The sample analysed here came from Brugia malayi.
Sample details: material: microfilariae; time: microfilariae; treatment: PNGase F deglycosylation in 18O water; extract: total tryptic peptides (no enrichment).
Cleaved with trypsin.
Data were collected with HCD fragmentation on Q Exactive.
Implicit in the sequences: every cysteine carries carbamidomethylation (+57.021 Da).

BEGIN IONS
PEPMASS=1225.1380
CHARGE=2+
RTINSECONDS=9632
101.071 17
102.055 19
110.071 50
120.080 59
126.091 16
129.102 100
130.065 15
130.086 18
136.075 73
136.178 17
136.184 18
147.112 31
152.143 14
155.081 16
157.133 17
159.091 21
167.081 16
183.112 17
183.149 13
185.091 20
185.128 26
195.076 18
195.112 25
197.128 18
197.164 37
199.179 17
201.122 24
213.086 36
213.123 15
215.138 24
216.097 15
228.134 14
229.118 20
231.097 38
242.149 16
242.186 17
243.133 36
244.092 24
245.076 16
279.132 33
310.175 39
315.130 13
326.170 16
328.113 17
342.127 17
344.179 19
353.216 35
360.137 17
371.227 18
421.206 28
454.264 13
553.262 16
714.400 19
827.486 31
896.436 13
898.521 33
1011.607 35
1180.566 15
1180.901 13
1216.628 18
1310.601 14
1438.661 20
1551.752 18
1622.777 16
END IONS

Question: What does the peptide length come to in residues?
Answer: The peptide is 21 residues long.

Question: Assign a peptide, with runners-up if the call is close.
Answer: KLETELLAIQADLDETLNEYK, probability 0.99

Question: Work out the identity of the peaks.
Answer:
  101.071 immonium Q
  102.055 immonium E
  129.102 y1-18
  130.086 y1-17
  136.075 immonium Y
  147.112 y1
  242.186 b2
  310.175 y2
  315.130 internal QAD
  326.170 internal LET-18
  342.127 internal ETE-18
  344.179 internal LET
  353.216 b3-18
  360.137 internal ETE
  371.227 b3
  421.206 y3-18
  454.264 b4-18
  553.262 y4
  714.400 b6
  827.486 b7
  896.436 y7
  898.521 b8
  1011.607 b9
  1216.628 precursor-17^2+
  1310.601 y11
  1438.661 y12
  1551.752 y13
  1622.777 y14

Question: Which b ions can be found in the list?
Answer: b2, b3, b6, b7, b8 and b9.

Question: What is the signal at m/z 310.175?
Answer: The signal at m/z 310.175 corresponds to y2, namely the last 2 residues (YK), charge 1+.

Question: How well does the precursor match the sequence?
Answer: Computed m/z 1225.1391, giving -0.9 ppm error.

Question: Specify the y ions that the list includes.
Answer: y1, y2, y4, y7, y11, y12, y13 and y14.